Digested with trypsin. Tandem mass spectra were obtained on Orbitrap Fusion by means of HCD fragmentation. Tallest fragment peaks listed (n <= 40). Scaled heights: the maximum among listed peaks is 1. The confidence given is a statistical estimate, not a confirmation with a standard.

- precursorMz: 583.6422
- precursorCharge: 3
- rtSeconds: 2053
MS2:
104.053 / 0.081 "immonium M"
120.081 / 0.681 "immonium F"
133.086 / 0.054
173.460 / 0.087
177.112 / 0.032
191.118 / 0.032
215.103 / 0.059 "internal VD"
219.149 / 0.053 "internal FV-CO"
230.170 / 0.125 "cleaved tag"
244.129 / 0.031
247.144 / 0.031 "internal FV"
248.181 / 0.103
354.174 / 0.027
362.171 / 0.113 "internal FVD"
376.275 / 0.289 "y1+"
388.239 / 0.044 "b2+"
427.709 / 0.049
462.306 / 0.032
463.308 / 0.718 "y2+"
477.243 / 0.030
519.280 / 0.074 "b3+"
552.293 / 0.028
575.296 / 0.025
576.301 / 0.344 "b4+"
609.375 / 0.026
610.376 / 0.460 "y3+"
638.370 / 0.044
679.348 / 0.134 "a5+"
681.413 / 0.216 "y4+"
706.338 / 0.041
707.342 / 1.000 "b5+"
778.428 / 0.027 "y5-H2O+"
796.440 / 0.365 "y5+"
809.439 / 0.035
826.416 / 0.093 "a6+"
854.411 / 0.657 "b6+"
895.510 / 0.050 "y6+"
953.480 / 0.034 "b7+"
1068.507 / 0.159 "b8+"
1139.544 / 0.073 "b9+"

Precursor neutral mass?
1747.905 Da, i.e. (m/z − 1.00728) × 3.

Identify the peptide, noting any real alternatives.
* (+229.16)-SAMGMFVDAFSK(+229.16) (secure)

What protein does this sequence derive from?
Exocyst complex component 8 (EXOC8, Q8IYI6), residues 495 to 506.